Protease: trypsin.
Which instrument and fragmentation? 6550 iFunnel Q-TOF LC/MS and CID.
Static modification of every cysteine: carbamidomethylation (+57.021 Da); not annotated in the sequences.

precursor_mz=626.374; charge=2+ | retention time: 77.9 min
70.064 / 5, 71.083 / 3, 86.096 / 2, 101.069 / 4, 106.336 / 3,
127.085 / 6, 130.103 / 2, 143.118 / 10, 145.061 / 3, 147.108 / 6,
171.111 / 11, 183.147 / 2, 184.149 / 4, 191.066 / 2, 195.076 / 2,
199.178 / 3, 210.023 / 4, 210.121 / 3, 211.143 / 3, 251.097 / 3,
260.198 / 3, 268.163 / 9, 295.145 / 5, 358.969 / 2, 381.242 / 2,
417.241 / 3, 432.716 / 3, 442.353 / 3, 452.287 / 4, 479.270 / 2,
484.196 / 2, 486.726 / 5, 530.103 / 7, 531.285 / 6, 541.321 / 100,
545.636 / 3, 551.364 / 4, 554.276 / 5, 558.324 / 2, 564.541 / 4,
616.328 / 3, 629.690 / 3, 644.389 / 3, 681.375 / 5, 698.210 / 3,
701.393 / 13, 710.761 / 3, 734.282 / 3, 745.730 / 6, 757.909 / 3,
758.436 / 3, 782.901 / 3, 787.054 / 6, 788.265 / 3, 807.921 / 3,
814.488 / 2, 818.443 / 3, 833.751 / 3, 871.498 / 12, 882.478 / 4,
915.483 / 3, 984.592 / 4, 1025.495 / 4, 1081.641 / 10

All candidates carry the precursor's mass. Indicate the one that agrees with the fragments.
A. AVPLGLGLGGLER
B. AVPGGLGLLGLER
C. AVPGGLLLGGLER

Which one? A, AVPLGLGLGGLER.

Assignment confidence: secure, 99%
Fragment matches: 541.321 (y11²⁺) | 701.393 (y7) | 871.498 (y9) | 171.111 (b2) | 143.118 (a2) | 1081.641 (y11) | 268.163 (b3) | 531.285 (y5) | 70.064 (imm P) | 984.592 (y10) | 551.364 (b6) | 417.241 (y3) | 211.143 (internal PL) | 86.096 (imm L/I) | 814.488 (y8) | 381.242 (b4)